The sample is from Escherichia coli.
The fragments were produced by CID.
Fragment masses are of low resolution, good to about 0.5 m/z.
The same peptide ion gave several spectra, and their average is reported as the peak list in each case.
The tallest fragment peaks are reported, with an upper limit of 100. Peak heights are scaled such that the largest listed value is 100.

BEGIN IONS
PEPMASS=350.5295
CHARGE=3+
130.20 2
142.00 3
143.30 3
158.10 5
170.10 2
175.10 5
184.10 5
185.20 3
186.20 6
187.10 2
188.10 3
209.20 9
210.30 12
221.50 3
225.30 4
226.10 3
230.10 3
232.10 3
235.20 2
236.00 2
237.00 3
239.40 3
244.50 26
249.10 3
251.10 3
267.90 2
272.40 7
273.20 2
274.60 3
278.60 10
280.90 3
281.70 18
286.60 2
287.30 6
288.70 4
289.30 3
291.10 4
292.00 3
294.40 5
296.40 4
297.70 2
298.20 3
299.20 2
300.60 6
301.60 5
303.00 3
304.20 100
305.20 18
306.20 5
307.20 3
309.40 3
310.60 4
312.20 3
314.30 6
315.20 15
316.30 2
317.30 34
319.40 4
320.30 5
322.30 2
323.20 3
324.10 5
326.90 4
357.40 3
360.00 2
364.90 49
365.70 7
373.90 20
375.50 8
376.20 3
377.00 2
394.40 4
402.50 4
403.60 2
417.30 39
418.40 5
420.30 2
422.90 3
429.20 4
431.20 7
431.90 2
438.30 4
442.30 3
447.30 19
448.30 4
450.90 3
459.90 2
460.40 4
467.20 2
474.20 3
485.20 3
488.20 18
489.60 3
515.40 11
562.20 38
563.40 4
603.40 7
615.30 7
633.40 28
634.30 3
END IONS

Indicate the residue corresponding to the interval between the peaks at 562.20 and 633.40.
Gap: 71.20 | Match: alanine (A) | Residue mass: 71.04

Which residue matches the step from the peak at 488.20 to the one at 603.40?
Observed 115.20, residue mass 115.03, matched to aspartate (D).

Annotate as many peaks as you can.
304.20 = y2 +ER, 417.30 = y3 +L, 488.20 = y4 +A, 244.50 = y4^2, 603.40 = y5 +D, 447.30 = b4, 562.20 = b5 +D, 281.70 = b5^2, 633.40 = b6 +A, 317.30 = b6^2, 373.90 = b7^2 +L, 364.90 = b7-H2O^2, 209.20 = a2 or y3^2, 418.40 = y3 isotope, 448.30 = b4 isotope, 634.30 = b6 isotope

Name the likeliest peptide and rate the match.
{"HVPLDALER": 0.99}

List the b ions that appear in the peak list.
b4, b5, b6 and b7.

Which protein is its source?
Farnesyl diphosphate synthase (ispA, P22939), residues 168 to 176.

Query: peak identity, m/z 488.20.
The m/z 488.20 peak is y4, meaning the last 4 residues (ALER), charge 1+.